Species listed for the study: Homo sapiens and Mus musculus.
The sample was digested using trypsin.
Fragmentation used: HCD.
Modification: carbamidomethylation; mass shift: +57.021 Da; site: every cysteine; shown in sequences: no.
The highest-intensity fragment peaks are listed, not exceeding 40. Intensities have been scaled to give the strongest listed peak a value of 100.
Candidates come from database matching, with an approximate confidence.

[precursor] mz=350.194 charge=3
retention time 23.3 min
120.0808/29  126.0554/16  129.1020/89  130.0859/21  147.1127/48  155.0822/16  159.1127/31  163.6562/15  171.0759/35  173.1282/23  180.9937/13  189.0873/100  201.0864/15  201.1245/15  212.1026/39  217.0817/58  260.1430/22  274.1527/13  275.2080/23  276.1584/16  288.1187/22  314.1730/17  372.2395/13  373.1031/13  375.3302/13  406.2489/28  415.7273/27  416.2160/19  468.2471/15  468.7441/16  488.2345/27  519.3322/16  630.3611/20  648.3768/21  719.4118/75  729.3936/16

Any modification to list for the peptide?
Nope.

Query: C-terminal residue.
K (lysine).

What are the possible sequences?
- LSEAELMKK 99%

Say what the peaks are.
129.1020	y1-H2O
130.0859	y1-NH3
147.1127	y1
173.1282	a2
201.1245	b2
275.2080	y2
288.1187	int(SEA)
314.1730	int(AEL)
406.2489	y3
415.7273	y7-H2O++
416.2160	y7-NH3++
468.2471	y8++
468.7441	y8++ isotope
519.3322	y4
630.3611	y5-H2O
648.3768	y5
719.4118	y6

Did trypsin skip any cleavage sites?
The count is 1, after K8.

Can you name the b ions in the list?
b2.